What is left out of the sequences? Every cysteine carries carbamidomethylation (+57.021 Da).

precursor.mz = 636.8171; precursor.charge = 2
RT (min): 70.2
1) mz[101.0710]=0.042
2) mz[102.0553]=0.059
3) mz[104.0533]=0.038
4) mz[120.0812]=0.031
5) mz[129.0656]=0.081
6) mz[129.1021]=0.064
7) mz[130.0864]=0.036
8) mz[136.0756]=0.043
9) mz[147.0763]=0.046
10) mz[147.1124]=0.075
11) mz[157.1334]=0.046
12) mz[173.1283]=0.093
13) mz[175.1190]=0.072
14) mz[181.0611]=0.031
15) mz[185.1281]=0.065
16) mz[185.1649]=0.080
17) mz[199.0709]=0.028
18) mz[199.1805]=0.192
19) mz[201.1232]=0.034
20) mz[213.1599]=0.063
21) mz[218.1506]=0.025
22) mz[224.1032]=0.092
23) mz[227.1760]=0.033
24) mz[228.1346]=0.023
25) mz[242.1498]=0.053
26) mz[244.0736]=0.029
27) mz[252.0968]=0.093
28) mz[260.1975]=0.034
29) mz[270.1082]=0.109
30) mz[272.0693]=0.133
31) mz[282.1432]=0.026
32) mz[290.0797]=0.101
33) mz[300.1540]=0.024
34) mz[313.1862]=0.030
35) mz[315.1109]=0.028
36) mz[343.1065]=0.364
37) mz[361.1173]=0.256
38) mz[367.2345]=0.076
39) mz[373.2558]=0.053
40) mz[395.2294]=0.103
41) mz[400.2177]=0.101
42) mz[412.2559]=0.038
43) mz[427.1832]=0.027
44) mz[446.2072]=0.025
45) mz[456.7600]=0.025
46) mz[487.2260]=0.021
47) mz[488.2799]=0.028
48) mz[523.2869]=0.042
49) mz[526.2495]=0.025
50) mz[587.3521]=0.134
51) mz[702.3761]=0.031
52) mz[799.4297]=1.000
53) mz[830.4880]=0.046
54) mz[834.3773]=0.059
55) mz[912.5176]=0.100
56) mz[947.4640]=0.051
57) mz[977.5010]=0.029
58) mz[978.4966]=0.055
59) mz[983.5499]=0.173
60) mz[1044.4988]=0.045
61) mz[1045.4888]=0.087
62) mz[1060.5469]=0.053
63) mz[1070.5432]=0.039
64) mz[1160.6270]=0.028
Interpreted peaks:
ion	m/z
y_1 +R	175.1190
y_3 +VV	373.2558
y_4 +D	488.2799
y_5 +V	587.3521
y_6 +D	702.3761
y_7 +P	799.4297
y_7^2+	400.2177
y_8 +L	912.5176
y_8^2+	456.7600
y_9 +A	983.5499
b_2 +EC	290.0797
b_3 +A	361.1173
b_2-18	272.0693
b_3-18	343.1065
a_1	102.0553
int AL-28	157.1334
int AL	185.1281
int PDVD	427.1832
int PDVDV	526.2495
First choice: ECALPDVDVVR
How sure: 0.99
Runners-up: none found
PTMs: only the fixed ones; Calculated mass: 1271.6180 Da; Intensity explained: 54%; Neutral mass: 1271.620 Da; Order taken from the database: E1-C2

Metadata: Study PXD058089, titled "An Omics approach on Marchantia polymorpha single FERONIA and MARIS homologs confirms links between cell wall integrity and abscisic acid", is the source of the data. Sample: Marchantia polymorpha. The sample: run type: fraction series; material: thallus with rhizoids; pooled conditions: Tak-1, Tak-2, Mpfer-1, Mpmri-1; extract: strong cation exchange fractionation; fraction: SCX fraction 5. Proteins were subjected to digestion with trypsin. The instrument was Q Exactive Plus, and the fragmentation method was HCD.